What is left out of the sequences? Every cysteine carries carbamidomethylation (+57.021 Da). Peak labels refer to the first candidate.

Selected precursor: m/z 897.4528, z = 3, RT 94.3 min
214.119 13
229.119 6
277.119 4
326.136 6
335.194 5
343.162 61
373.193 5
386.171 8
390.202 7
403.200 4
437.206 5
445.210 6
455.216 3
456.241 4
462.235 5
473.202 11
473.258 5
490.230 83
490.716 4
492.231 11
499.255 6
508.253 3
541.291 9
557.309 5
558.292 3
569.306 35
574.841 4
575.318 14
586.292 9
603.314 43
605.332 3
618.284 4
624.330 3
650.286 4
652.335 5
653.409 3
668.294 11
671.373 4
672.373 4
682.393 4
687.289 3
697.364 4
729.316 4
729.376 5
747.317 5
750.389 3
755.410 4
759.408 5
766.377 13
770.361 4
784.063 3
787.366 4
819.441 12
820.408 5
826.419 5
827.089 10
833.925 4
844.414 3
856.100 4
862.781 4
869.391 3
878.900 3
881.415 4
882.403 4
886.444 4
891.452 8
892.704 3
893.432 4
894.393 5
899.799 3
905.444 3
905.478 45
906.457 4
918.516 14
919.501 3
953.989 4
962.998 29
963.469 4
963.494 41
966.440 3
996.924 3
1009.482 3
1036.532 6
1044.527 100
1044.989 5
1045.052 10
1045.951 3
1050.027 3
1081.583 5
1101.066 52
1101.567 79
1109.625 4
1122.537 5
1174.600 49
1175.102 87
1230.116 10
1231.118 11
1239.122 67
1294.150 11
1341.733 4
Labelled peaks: 335.19 (y3+); 569.31 (y5+); 682.39 (y6+); 819.44 (y7+); 918.52 (y8+); 1081.58 (y9+); 541.29 (y9++); 1341.73 (y11+); 671.37 (y11++); 905.48 (y15++); 963.00 (y16++); 1044.53 (y17++); 1101.07 (y18++); 1174.60 (y19++); 1239.12 (y20++); 826.42 (y20+++); 214.12 (b2+); 343.16 (b3+); 490.23 (b4+); 603.31 (b5+); 766.38 (b6+); 881.42 (b7+); 953.99 (y16-H2O++); 1230.12 (y20-H2O++); 326.14 (b3-NH3+); 473.20 (b4-NH3+); 586.29 (b5-NH3+); 462.24 (a4+); 575.32 (a5+); 891.45 (precursor-H2O+++); 229.12 (int VE); 277.12 (int EF); 390.20 (int EFI); 455.22 (int DPLE); 963.49 (y16++ M+1); 1101.57 (y18++ M+1); 1175.10 (y19++ M+1)
Proposed peptides:
  NVEFIYDPLEEFLYVHIPHTSK (prob. 99%)
Modified residues: none | Formula: C128H184N28O36 | Calculated mass: 2689.3428 Da | Error: -2.3 ppm | Share of listed intensity explained: 76% | Bonds covered: 13 of 21 | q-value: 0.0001 | Measured neutral mass: 2689.337 Da

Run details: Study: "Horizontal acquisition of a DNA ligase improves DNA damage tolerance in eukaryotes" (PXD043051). Material from Adineta vaga was analysed. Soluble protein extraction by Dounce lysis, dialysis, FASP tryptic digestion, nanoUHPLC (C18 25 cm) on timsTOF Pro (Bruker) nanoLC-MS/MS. Proteolytic enzyme: trypsin. Mass spectrometer: timsTOF Pro.